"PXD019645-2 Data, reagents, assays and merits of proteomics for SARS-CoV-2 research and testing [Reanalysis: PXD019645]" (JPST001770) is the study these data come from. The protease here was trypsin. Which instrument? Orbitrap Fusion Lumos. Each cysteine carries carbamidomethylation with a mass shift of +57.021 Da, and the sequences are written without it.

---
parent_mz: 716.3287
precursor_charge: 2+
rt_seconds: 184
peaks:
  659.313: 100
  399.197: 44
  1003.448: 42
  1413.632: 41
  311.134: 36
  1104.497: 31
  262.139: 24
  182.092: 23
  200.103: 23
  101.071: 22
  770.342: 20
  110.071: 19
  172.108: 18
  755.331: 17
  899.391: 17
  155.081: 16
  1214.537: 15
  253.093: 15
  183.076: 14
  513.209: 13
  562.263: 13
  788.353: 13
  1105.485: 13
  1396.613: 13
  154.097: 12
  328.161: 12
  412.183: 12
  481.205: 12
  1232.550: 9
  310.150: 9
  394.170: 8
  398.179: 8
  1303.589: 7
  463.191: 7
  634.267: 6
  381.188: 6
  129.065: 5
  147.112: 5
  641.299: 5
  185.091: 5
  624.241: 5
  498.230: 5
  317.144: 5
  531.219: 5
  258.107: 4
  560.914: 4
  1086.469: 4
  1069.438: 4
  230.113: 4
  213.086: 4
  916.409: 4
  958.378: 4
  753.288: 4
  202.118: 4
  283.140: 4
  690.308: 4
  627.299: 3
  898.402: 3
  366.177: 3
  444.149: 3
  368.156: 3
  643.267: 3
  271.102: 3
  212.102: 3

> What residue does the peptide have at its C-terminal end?
K (lysine).

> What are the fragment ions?
  147.112 y1
  262.139 y2
  399.197 y3
  562.263 y4
  659.313 y5
  788.353 y6
  916.409 y7
  1003.448 y8
  1104.497 y9
  1232.550 y10
  1303.589 y11
  200.103 b2
  328.161 b3
  643.267 b11^2+
  381.188 y3-18
  641.299 y5-18
  770.342 y6-18
  898.402 y7-18
  899.391 y7-17
  1086.469 y9-18
  1214.537 y10-18
  182.092 b2-18
  183.076 b2-17
  310.150 b3-18
  311.134 b3-17
  412.183 b4-17
  498.230 b5-18
  755.331 b7-18
  634.267 b11-18^2+
  101.071 a1
  172.108 a2
  202.118 internal QT-28
  212.102 internal QT-18
  230.113 internal QT
  253.093 internal HD
  258.107 internal QE
  317.144 internal QTS
  398.179 internal PYH
  513.209 internal PYHD
  110.071 immonium H

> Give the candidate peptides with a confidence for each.
QAQTSQEPYHDK (secure, 99%)

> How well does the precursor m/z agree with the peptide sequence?
The calculated m/z equals 716.3286; accordingly, the error equals +0.2 ppm.